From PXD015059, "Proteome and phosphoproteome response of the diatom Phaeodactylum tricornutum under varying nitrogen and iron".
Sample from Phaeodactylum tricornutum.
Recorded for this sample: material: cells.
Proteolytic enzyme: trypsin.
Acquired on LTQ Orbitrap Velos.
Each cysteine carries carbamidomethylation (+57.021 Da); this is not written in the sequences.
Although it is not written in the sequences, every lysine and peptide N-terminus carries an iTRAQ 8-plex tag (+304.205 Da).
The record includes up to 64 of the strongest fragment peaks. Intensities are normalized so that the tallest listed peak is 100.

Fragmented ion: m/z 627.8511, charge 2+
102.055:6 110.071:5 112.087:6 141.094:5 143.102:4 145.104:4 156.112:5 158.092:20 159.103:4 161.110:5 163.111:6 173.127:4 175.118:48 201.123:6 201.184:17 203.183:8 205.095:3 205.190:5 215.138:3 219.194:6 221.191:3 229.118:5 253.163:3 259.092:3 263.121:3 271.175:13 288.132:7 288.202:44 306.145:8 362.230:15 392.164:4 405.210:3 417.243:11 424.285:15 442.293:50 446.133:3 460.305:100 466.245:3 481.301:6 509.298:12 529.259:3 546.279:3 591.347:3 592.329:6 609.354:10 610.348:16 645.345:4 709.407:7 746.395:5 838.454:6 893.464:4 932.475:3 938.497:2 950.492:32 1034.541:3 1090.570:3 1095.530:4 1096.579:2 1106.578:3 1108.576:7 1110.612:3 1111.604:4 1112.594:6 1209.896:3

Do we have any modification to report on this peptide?
Modifications to report: none.

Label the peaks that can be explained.
* 175.118 = y1 +R
* 288.202 = y2 +L
* 417.243 = y3 +E
* 546.279 = y4 +E
* 645.345 = y5 +V
* 746.395 = y6 +T
* 893.464 = y7 +F
* 362.230 = b1 +G
* 509.298 = b2 +F
* 610.348 = b3 +T
* 709.407 = b4 +V
* 838.454 = b5 +E
* 158.092 = y1-NH3
* 271.175 = y2-NH3
* 529.259 = y4-NH3
* 592.329 = b3-H2O
* 481.301 = a2
* 102.055 = immonium E
* 112.087 = immonium R-NH3

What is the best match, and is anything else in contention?
GFTVEELR, very high